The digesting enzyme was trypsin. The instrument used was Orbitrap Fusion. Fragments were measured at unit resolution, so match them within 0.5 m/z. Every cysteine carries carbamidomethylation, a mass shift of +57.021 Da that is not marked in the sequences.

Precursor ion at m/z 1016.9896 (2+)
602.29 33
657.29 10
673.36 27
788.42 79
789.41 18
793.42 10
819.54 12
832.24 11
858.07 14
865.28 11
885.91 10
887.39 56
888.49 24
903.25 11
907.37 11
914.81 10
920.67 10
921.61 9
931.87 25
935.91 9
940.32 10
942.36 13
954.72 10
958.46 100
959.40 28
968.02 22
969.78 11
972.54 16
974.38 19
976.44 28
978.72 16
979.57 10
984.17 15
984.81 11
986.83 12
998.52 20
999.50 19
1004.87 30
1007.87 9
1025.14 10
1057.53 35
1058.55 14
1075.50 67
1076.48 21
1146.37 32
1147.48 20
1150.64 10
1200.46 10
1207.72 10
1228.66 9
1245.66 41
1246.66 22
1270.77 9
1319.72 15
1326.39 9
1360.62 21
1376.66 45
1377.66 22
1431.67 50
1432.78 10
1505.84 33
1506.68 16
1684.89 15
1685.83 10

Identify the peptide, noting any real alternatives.
ADELVEGDFVAVDAPGVSDK
Match probability: 99%
Other possibilities: none in contention

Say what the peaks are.
958.46 -> y10, 788.42 -> y8, 1075.50 -> b10, 887.39 -> y9, 1431.67 -> b14, 1376.66 -> y14, 1245.66 -> b12, 1057.53 -> y11, 1505.84 -> y15, 602.29 -> y6, 959.40 -> y10 iso1, 976.44 -> b9, 673.36 -> y7, 888.49 -> y9 iso1, 1377.66 -> y14 iso1, 1246.66 -> b12 iso1, 1076.48 -> b10 iso1, 1360.62 -> b13, 789.41 -> y8 iso1, 1506.68 -> y15 iso1, 1684.89 -> b17, 1319.72 -> y13, 1058.55 -> y11 iso1, 657.29 -> b6, 1432.78 -> b14 iso1, 1685.83 -> b17 iso1, 1007.87 -> parent-H2O 2+

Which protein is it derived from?
Zeaxanthin epoxidase, chloroplastic (KP509_11G061100, A0A8T2TTH3), residues 596 to 615.

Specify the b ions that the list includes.
b6, b9, b10, b12, b13, b14 and b17.

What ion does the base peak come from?
The ion observed at m/z 958.46 is y10. It represents the last 10 residues (AVDAPGVSDK), charge 1+.